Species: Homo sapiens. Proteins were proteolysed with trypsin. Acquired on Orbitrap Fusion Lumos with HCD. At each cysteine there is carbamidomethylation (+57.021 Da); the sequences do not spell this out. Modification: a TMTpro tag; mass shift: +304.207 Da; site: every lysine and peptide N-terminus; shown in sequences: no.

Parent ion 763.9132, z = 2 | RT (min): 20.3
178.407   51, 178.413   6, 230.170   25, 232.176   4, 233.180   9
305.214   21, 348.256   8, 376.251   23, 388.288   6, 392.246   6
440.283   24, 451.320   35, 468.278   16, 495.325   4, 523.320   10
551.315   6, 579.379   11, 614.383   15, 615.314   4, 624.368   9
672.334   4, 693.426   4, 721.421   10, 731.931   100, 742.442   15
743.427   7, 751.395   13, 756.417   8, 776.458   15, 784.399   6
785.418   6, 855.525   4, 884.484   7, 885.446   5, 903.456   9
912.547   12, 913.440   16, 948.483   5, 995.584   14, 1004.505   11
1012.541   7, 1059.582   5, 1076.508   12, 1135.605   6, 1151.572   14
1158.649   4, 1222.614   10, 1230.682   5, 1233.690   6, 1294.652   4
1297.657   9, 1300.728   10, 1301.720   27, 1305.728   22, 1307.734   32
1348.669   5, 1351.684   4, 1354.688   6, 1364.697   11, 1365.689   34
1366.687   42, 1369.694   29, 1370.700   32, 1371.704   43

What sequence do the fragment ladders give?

Neutral mass 1525.812 Da (precursor m/z 763.9132, 2+).

y series, C-terminal end first, starting from the mass of water plus a proton (19.018):
y1 451.320: +432.302 = K(+304.21)
y2 614.383: +163.063 = Y
y3 743.427: +129.044 = E
y4 903.456: +160.029 = C(+57.02)
y5 1004.505: +101.049 = T
y6 1151.572: +147.067 = F
MH+ minus the last y ion: 375.25 = A with the terminal +304.21

b ladder from the N-terminus, baseline proton = 1.007:
b1 376.251: +375.244 = A with the terminal +304.21
b2 523.320: +147.069 = F
b3 624.368: +101.048 = T
b4 784.399: +160.031 = C(+57.02)
b5 913.440: +129.041 = E
b6 1076.508: +163.068 = Y
From the last b ion to the whole peptide (MH+ - H2O): 432.30 = K(+304.21)

For the matched peptide, AFTCEYK, the calculated mass is 1525.810 Da.

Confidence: 99%
Peak identities:
  451.320 y1
  614.383 y2
  743.427 y3
  903.456 y4
  1004.505 y5
  1151.572 y6
  376.251 b1
  523.320 b2
  624.368 b3
  784.399 b4
  913.440 b5
  1076.508 b6
  885.446 y4-H2O
  348.256 a1
  495.325 a2
  305.214 tag ion